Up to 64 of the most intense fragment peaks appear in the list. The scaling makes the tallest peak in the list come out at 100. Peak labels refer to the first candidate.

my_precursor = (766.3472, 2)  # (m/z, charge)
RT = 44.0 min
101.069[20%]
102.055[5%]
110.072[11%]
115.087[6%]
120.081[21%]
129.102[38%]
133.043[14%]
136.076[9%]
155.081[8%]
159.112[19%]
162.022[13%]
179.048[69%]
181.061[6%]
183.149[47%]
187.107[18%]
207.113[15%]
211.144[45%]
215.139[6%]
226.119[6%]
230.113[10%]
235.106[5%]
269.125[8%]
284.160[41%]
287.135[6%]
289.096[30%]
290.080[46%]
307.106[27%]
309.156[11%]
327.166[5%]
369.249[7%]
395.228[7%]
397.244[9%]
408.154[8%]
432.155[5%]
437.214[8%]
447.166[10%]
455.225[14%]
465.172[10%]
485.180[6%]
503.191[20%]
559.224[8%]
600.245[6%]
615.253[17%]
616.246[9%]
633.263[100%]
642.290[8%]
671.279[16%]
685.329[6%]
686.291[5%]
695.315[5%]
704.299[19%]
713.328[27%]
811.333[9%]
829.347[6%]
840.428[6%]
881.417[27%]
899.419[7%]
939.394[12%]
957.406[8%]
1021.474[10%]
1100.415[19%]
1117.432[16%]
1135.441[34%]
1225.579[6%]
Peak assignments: y1 +C[Carbamidomethyl] at 179.048 | y2 +Q at 307.106 | y3 +T at 408.154 | y4 +G at 465.172 | y6 +PA at 633.263 | y7 +A at 704.299 | y11 at 1135.441 | b2 +SV at 187.107 | b3 +P at 284.160 | b4 +L at 397.244 | b9 at 899.419 | b13 at 1225.579 | y2-H2O at 289.096 | y2-NH3 at 290.080 | y4-H2O at 447.166 | y6-H2O at 615.253 | y6-NH3 at 616.246 | y7-H2O at 686.291 | y11-H2O at 1117.432 | b9-H2O at 881.417 | a2 at 159.112 | a4 at 369.249 | int. PL-CO at 183.149 | int. PL at 211.144 | int. PAG at 226.119 | int. TQ at 230.113 | int. GTQ-H2O at 269.125 | int. GTQ at 287.135 | int. PAGT at 327.166 | int. PLPS at 395.228 | int. PSSC[Carbamidomethyl] at 432.155 | int. PAGTQ at 455.225 | int. PSSC[Carbamidomethyl]A at 503.191 | int. PSSC[Carbamidomethyl]AP at 600.245 | int. PLPSSC[Carbamidomethyl] at 642.290 | imm(Q) at 101.069 | imm(C(cam)) at 133.043
Matches:
1. SVPLPSSC[Carbamidomethyl]APAGTQC[Carbamidomethyl] (confidence 0.99)
Molecular formula: C62H102N18O23S2 | Intensity explained: 71% | Species: Mus musculus

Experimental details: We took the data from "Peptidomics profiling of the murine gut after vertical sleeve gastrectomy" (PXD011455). The sample is from Mus musculus. No protease digestion was performed before the peptides were measured. Measured on Q Exactive.